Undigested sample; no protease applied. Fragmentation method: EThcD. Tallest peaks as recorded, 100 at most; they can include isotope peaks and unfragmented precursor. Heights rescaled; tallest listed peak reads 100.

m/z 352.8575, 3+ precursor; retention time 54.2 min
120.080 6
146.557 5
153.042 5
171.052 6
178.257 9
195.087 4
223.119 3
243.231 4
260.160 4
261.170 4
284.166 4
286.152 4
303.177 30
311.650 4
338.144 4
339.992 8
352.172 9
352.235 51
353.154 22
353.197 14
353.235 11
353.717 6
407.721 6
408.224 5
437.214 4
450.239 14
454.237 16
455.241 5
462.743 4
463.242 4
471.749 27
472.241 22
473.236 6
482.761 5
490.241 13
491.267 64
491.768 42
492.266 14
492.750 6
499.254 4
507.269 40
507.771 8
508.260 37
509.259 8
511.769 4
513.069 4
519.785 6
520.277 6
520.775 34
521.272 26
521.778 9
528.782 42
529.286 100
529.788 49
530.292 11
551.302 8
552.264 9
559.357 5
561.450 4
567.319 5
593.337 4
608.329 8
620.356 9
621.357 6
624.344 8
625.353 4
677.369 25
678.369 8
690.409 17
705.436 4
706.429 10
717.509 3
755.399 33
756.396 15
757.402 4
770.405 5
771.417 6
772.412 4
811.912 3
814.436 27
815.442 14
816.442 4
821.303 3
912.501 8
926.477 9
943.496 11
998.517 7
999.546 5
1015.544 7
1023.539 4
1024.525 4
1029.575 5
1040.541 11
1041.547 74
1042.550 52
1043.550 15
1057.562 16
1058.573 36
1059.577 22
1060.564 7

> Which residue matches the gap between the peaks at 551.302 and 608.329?
The observed gap, 57.027, agrees with the residue mass of glycine (G), 57.021.

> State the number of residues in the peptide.
9 amino acid residues.

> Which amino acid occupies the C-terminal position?
The residue is leucine or isoleucine (L/I).

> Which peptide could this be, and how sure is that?
ERFGLGHQL
Posterior probability: 99%
Other candidates: none

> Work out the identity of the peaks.
528.782 prec^2 | 755.399 z7 | 303.177 c2 | 471.749 c8^2 | 814.436 c7 | 677.369 c6 | 454.237 y4 | 756.396 z7 isotope | 450.239 c3 | 815.442 c7 isotope | 490.241 b4 | 620.356 c5 | 608.329 z6 | 678.369 c6 isotope | 551.302 z5 | 624.344 y6 | 912.501 z8+H | 407.721 c7^2 | 120.080 immonium F | 771.417 y7 | 621.357 c5 isotope | 408.224 c7^2 isotope | 455.241 y4 isotope | 567.319 y5 | 195.087 internal-GH | 286.152 b2 | 463.242 b8^2 | 625.353 y6 isotope | 437.214 y4-NH3 | 284.166 y5^2 | 816.442 c7 2nd isotope | 757.402 z7 2nd isotope | 260.160 y2

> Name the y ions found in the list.
y2, y4, y5, y6 and y7.

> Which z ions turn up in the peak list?
z5, z6 and z7.